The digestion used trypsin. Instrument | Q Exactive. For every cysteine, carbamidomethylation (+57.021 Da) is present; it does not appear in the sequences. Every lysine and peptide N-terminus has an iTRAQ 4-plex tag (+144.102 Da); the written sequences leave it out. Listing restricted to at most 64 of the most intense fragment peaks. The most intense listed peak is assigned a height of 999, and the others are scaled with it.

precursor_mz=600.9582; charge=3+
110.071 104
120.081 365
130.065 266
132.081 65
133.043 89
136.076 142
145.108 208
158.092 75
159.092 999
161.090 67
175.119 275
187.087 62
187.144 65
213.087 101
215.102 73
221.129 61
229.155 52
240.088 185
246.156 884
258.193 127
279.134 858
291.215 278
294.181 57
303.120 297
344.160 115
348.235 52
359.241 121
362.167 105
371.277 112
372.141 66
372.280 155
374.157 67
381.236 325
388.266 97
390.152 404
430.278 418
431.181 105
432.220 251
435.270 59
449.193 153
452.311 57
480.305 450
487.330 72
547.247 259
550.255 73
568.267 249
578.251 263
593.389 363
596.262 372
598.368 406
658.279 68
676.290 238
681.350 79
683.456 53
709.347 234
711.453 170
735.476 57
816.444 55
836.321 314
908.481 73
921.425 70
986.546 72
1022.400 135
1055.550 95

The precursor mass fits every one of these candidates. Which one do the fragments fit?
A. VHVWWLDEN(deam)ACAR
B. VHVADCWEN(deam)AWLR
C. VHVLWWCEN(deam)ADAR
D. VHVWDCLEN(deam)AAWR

Best fit: C
In terms of matched b and y ions, the counts are 5 for A, 3 for B, 10 for C and 3 for D.

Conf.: secure
What each peak is:
imm. H	110.071
imm. C(cam)	133.043
intact tag	145.108
y1-NH3	158.092
imm. W	159.092
y1	175.119
y2	246.156
y3-NH3	344.160
b2	381.236
y4	432.220
a3	452.311
b3	480.305
y5	547.247
b4	593.389
y6-H2O	658.279
y6	676.290
y7	836.321
y8	1022.400